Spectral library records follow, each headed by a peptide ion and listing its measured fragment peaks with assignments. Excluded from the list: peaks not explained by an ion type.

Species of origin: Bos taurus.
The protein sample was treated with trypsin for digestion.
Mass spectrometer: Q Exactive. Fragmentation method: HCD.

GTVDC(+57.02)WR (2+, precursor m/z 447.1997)
735.325;57%(y5) 636.255;100%(y4) 521.230;47%(y3) 438.195;8%(prec-H2O(2+)) 368.162;10%(y5(2+)) 361.198;7%(y2) 240.134;12%(b3-H2O) 175.119;31%(y1) 159.076;18%(b2)
Reliability: almost certain, 99%

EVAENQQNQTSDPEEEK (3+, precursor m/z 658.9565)
1176.503;10%(y10) 1159.481;6%(y10-NH3) 1062.452;6%(y9) 1045.443;8%(y9-NH3) 1044.443;3%(y9-H2O) 934.400;46%(y8) 916.386;4%(y8-H2O) 865.357;4%(y15-NH3(2+)) 833.353;48%(y7) 799.357;5%(b7)
765.321;3%(y13-NH3(2+)) 746.319;19%(y6) 671.299;8%(b6) 654.273;3%(b6-NH3) 653.280;6%(prec-NH3(3+)) 631.294;100%(y5) 522.727;6%(y9-H2O(2+)) 443.190;5%(internal AENQ) 411.187;5%(b4-H2O) 405.199;5%(y3)
387.187;8%(y3-H2O) 371.168;9%(internal NQQ) 356.145;5%(internal PEE) 316.152;9%(y5(2+)) 315.129;6%(internal AEN) 300.155;5%(b3) 282.144;18%(b3-H2O) 276.155;11%(y2) 258.145;6%(y2-H2O) 244.092;3%(internal EN)
243.109;16%(internal NQ) 229.119;17%(b2) 227.102;5%(internal PE) 226.082;12%(internal EN-H2O) 213.087;3%(internal DP) 211.107;12%(b2-H2O) 201.123;43%(a2) 201.088;23%(internal AE) 185.092;5%(internal DP-CO) 173.092;5%(internal AE-CO)
147.113;9%(y1)
Reliability: almost certain, 99%

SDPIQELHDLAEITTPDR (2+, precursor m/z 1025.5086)
1637.807;7%(y14) 1509.760;12%(y13) 1380.698;15%(y12) 1267.629;40%(y11) 1219.593;7%(b11) 1130.570;23%(y10) 1015.540;12%(y9) 924.479;100%(y16(2+)) 920.445;9%(b8) 902.454;15%(y8)
831.419;10%(y7) 819.411;9%(y14(2+)) 810.902;12%(y14-NH3(2+)) 783.386;8%(b7) 702.378;12%(y6) 670.307;13%(b6) 589.291;14%(y5) 488.247;8%(y4) 468.245;7%(internal PIQE) 413.206;7%(b4)
387.199;14%(y3) 339.203;11%(internal PIQ) 300.118;10%(b3) 175.119;12%(y1)
Reliability: almost certain, 99%

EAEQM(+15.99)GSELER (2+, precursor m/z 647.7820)
1094.477;6%(y9) 965.436;19%(y8) 948.411;10%(y8-NH3) 901.439;9%(y8-CH4SO) 837.375;54%(y7) 773.384;25%(y7-CH4SO) 690.344;100%(y6) 672.326;6%(y6-H2O) 633.320;17%(y5) 587.211;14%(b5-H2O)
546.289;20%(y4) 483.222;13%(y8(2+)) 474.214;26%(y8-H2O(2+)) 440.179;13%(b4-H2O) 419.197;10%(y7(2+)) 417.248;28%(y3) 387.189;11%(internal GSEL) 329.146;9%(internal AEQ) 312.118;17%(b3-H2O) 304.161;22%(y2)
258.109;9%(internal EQ) 240.098;15%(internal EQ-H2O) 201.087;16%(b2) 183.077;27%(b2-H2O) 175.119;24%(y1) 173.092;18%(a2)
Reliability: almost certain, 99%

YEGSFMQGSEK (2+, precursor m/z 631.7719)
1099.481;13%(y10) 970.426;100%(y9) 826.380;16%(y7) 679.307;21%(y6) 548.271;10%(y5) 420.209;12%(y4) 404.157;11%(internal MQGS) 350.134;11%(b3) 293.113;46%(b2) 265.118;72%(a2)
147.112;23%(y1)
Reliability: almost certain, 99%